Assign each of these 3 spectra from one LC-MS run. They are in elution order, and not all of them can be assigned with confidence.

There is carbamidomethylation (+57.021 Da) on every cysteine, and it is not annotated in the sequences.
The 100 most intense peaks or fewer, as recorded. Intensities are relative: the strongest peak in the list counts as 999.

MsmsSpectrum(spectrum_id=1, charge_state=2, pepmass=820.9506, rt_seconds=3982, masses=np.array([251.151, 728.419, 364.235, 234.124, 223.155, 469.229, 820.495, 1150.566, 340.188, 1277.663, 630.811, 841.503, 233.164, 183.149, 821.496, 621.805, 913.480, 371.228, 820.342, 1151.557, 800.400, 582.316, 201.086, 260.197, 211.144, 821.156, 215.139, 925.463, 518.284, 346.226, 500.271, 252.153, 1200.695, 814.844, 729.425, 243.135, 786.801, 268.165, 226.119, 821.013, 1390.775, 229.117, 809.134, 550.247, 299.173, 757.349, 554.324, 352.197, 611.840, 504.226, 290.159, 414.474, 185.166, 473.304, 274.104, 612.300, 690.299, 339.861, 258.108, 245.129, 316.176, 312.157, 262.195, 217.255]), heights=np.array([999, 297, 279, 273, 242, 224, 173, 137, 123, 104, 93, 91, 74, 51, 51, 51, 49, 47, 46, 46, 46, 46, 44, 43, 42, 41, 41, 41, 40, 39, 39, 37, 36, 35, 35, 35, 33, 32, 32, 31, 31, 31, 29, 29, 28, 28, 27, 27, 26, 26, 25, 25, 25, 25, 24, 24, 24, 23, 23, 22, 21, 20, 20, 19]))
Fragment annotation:
ion	m/z
y2	260.20
y4	518.28
y6	728.42
y7	841.50
y11	1277.66
b2	251.15
b3	364.24
b7	800.40
b8	913.48
y3-H2O	371.23
y4-H2O	500.27
b3-H2O	346.23
a2	223.16
internal LP-CO	183.15
internal LP	211.14
internal LT	215.14
internal DL	229.12
internal LE	243.14
internal PLE	340.19
internal HLT	352.20
internal PLEE	469.23
internal PLEEL	582.32
b2 13C	252.15
y6 13C	729.43
Plausible peptides:
1. LHLTGYDLPLEELK: 90%
Calculated mass: 1639.8821 Da; Observed mass: 1639.887 Da; Order taken from the database: L1-H2, T4-D7, P9-L10, L13-K14

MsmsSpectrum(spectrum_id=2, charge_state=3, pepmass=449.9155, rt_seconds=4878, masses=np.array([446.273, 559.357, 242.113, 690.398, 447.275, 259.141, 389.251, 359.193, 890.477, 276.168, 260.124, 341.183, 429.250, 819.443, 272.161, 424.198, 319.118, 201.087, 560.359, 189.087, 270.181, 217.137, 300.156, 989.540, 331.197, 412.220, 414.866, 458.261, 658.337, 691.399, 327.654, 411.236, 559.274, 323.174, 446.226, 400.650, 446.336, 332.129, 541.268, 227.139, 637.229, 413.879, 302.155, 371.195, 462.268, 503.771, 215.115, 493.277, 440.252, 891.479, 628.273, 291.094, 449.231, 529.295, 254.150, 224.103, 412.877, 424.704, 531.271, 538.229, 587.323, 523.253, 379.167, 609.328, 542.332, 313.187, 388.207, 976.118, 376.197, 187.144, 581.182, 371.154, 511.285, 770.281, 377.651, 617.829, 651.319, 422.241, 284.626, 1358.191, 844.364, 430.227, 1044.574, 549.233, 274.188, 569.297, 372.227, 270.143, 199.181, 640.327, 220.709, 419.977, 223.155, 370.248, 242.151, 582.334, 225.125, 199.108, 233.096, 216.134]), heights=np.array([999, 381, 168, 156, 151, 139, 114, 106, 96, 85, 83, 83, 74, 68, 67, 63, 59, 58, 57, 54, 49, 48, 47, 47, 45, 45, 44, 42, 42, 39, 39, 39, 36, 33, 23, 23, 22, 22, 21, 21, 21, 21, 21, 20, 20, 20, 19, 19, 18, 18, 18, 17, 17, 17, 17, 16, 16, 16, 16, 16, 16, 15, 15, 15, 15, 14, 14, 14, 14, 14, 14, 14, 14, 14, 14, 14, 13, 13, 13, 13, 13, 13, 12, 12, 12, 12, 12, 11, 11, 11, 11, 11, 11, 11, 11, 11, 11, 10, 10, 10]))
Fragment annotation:
ion	m/z
y2	276.17
y3	389.25
y4	446.27
y5	559.36
y6	690.40
y7	819.44
y8	890.48
y9	989.54
b2	189.09
b3	260.12
b4	359.19
b5	458.26
b6	529.30
b7	658.34
y2-NH3	259.14
y3-NH3	372.23
y4-NH3	429.25
y5-NH3	542.33
b3-H2O	242.11
b4-H2O	341.18
b5-H2O	440.25
b6-H2O	511.29
b7-H2O	640.33
a4	331.20
internal AE	201.09
internal TAV-H2O	254.15
internal AVV	270.18
internal TAV	272.16
internal VAE	300.16
internal MLG	302.16
internal AEM	332.13
y4 13C	447.28
y5 13C	560.36
y6 13C	691.40
y8 13C	891.48
Plausible peptides:
1. STAVVAEMLGLTR: 99%
Calculated mass: 1346.7228 Da; Observed mass: 1346.725 Da; Order taken from the database: S1-T2, T12-R13

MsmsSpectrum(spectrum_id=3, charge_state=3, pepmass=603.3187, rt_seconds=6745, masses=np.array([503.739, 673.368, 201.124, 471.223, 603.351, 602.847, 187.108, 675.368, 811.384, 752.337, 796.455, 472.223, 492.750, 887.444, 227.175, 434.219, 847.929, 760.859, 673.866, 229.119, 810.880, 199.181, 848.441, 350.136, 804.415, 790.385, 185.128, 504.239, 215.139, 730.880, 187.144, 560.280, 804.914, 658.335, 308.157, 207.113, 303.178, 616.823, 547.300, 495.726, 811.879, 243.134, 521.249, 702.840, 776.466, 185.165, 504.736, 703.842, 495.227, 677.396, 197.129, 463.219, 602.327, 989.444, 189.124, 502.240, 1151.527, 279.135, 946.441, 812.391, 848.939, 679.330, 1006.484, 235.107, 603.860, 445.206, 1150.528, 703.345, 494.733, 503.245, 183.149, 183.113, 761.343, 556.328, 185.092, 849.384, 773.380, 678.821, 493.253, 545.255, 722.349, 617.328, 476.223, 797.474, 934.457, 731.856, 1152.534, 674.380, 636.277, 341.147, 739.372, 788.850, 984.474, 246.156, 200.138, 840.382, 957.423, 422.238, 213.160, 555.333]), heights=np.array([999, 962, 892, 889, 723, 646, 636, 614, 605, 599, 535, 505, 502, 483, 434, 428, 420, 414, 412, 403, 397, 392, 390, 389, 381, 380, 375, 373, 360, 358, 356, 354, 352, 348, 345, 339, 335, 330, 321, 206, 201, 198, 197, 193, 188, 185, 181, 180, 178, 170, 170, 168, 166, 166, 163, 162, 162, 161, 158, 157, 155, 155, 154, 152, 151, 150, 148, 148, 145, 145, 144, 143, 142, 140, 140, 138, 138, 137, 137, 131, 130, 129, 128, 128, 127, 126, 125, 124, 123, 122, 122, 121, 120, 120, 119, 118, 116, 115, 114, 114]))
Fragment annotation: no assignments
Plausible peptides: no peptide assigned
Observed mass: 1806.934 Da

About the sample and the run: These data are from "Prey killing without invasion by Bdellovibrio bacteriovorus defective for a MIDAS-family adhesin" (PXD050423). Experimental condition: organism: Escherichia coli prey with Bdellovibrio bacteriovorus predator; strain: B. bacteriovorus HD100 Δbd0875 on E. coli S17-1; material: empty bdelloplasts enriched by Percoll gradient; genotype: predator deletion of bd0875 (MIDAS adhesin). Digest: trypsin. Which instrument and fragmentation? Q Exactive and HCD.